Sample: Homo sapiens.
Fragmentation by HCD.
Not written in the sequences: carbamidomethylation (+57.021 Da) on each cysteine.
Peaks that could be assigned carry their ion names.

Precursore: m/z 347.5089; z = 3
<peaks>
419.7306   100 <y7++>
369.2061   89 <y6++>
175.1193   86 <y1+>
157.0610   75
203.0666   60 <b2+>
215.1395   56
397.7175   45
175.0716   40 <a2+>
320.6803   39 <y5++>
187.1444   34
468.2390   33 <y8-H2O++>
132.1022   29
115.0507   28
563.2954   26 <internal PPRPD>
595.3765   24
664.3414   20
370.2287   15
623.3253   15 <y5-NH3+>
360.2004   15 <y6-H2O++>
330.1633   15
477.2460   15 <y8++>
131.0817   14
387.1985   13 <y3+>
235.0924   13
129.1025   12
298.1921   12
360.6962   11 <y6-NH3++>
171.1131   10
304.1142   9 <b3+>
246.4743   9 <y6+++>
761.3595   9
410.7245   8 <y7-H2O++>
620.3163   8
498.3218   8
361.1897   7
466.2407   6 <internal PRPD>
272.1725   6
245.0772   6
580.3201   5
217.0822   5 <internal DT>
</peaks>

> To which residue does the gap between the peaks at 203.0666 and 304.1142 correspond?
Gap: 101.0476 | Match: threonine (T) | Residue mass: 101.0477

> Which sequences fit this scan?
  SDTPPRPDR (prob. 0.99)